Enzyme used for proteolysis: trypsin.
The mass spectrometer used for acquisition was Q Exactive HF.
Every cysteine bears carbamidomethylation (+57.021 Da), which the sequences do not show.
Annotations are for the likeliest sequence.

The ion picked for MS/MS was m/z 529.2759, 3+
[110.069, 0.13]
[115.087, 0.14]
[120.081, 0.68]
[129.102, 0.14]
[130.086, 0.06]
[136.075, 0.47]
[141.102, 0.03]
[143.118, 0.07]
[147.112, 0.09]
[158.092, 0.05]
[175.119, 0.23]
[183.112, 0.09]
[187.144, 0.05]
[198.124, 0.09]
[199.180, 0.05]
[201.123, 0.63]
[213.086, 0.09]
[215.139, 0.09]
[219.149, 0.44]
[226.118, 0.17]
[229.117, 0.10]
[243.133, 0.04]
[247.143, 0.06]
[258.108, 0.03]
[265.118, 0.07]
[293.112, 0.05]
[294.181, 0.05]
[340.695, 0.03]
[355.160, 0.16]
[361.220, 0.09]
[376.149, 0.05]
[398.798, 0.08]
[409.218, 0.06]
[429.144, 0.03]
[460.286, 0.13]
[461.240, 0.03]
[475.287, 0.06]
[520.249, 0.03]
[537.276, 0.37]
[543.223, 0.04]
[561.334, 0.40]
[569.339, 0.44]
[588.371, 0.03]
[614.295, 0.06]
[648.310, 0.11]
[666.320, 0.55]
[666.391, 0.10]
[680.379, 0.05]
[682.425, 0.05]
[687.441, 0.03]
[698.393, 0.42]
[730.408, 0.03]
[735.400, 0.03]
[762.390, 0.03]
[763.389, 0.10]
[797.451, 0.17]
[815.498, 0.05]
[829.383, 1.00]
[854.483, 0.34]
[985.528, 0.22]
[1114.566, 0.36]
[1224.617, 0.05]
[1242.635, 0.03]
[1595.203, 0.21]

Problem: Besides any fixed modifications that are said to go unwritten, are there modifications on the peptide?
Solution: Modifications to report: none.

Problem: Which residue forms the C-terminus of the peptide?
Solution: The residue is arginine (R).

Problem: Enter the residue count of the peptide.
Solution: The peptide has 14 residues.

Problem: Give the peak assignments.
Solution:
- 175.119: y(1) +R
- 361.220: y(3) +SV
- 460.286: y(4) +V
- 561.334: y(5) +T
- 698.393: y(6) +H
- 797.451: y(7) +V
- 854.483: y(8) +G
- 985.528: y(9) +M
- 1114.566: y(10) +E
- 1242.635: y(11) +Q
- 247.143: b(2) +FV
- 158.092: y(1)-17
- 680.379: y(6)-18
- 340.695: y(6)-18^2
- 1224.617: y(11)-18
- 648.310: b(12)-17^2
- 219.149: a(2)
- 355.160: internal PQE
- 543.223: internal PQEMG
- 110.069: imm H
- 120.081: imm F

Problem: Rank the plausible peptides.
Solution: FVPQEMGVHTVSVR
Match confidence: firm
Competing matches: none found
Probable co-eluting peptide: LEQVISGALK, 2+, precursor 529.32. Ions: y(1) 147.112, b(2) 243.133, y(5) 475.287, y(6) 588.371, y(7) 687.441, y(8) 815.498